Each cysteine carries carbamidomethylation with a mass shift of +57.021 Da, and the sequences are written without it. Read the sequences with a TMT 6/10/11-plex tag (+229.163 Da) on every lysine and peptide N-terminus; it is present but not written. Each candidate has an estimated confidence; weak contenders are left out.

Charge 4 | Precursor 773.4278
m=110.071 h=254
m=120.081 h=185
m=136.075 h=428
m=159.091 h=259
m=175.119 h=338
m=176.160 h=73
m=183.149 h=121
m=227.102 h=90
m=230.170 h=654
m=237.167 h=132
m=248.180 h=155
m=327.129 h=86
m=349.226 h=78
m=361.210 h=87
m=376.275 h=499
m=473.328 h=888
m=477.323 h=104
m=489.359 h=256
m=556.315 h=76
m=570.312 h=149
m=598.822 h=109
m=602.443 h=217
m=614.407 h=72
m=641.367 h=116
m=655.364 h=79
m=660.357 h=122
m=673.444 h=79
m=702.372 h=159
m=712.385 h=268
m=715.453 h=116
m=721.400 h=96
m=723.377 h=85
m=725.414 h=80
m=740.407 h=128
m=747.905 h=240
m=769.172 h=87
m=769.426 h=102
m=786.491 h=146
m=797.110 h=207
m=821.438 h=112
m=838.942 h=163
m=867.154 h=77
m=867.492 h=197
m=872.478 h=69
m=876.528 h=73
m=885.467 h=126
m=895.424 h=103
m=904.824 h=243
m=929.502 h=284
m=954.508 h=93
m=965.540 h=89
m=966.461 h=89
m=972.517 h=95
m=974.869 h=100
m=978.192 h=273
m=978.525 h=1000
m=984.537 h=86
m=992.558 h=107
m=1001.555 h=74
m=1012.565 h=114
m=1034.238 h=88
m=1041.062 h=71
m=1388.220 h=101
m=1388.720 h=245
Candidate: MYKEEGLNAFYKGVAPLWMR (99%)
Modifications: only the fixed ones | Elemental formula: C136[13C]12H227N30[15N]3O34S2 | Precursor error: +0.6 ppm | Intensity explained: 40% | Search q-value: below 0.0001 | Protein's organism: Mus musculus
Fragment matches: 175.119 (y1), 702.372 (y5), 872.478 (y7), 929.502 (y8), 725.414 (y10++), 1041.062 (y16++), 361.210 (b1), 570.312 (b5++), 598.822 (b6++), 655.364 (b7++), 712.385 (b8++), 747.905 (b9++), 821.438 (b10++), 721.400 (b12+++), 740.407 (b13+++), 797.110 (b15+++), 867.154 (b17+++), 992.558 (b4-H2O), 769.172 (precursor-NH3++++), 120.081 (immonium F), 136.075 (immonium Y), 159.091 (immonium W), 230.170 (tag ion), 769.426 (precursor-NH3++++ isotope), 867.492 (b17+++ isotope)

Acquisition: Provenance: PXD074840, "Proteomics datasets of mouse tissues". Sample from Mus musculus. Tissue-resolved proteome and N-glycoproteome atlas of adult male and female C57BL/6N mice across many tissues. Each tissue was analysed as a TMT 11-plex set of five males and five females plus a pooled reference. Experimental condition: strain: C57BL/6N; sex: male and female mixed in TMT set. Digestion was done with trypsin. Instrument: Orbitrap Exploris 240 (fragmentation by HCD).